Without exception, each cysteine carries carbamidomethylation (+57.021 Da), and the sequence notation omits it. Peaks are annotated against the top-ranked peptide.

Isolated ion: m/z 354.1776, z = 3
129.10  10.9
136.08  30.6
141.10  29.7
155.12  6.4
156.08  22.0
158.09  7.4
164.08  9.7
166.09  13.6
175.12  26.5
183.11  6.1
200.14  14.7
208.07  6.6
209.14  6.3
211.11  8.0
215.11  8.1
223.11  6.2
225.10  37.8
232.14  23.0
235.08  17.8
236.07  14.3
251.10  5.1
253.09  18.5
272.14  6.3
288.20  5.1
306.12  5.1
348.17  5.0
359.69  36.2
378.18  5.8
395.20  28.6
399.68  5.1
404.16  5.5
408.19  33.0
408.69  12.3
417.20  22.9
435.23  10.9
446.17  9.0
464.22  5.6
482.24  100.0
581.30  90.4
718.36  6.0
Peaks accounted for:
y4	482.24
y5	581.30
internal-N[Deamidated]H-CO	225.10
y6++	359.69
y7-H2O++	408.19
Y immonium	136.08
y3	395.20
y1	175.12
y2	232.14
y7++	417.20
internal-N[Deamidated]H	253.09
a2	200.14
y7-NH3++	408.69
y2-NH3	215.11
b2-NH3	211.11
y1-NH3	158.09
internal-SY-CO	223.11
y6	718.36
y3-NH3	378.18
y4-H2O	464.22
internal-SY	251.10
Best match: NLN[Deamidated]HVSYGR - 95%
Elemental formula: C45H69N15O15
Bond coverage: 7 of 8
Measured neutral mass: 1059.511 Da

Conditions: Sample source (organism): Homo sapiens. Conditions of this sample: clinical group: histologically normal; time: fetal; material: liver; extract: basic reversed-phase peptide fractionation; method: basic reversed-phase fractionation, LTQ Orbitrap Elite; fraction: 09. Proteolytic enzyme: trypsin. Method used for fragmentation: HCD.